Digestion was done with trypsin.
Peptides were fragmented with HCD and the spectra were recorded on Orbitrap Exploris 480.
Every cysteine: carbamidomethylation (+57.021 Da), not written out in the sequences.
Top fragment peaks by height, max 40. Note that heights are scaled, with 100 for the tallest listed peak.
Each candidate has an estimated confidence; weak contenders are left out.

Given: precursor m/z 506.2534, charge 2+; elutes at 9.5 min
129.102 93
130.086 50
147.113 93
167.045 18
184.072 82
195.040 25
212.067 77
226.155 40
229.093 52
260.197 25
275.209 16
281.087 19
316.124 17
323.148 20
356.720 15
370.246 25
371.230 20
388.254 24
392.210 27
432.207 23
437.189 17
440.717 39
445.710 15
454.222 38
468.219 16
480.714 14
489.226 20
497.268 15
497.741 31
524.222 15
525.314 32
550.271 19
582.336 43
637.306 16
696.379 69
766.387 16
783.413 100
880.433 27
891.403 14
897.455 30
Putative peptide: NNSNGHQLK (99%)
Theoretical neutral mass: 1010.4894 Da; Error: +2.9 ppm; Matched intensity: 69%; Observed mass: 1010.492 Da
Annotated peaks: 129.10 (y1-H2O) | 130.09 (y1-NH3) | 147.11 (y1) | 212.07 (b2-NH3) | 229.09 (b2) | 260.20 (y2) | 316.12 (b3) | 323.15 (int GHQ) | 370.25 (y3-H2O) | 371.23 (y3-NH3) | 388.25 (y3) | 392.21 (y7^2) | 437.19 (int NGHQ) | 440.72 (y8-NH3^2) | 497.74 (precursor-NH3^2) | 525.31 (y4) | 582.34 (y5) | 696.38 (y6) | 766.39 (y7-NH3) | 783.41 (y7) | 880.43 (y8-NH3) | 897.46 (y8)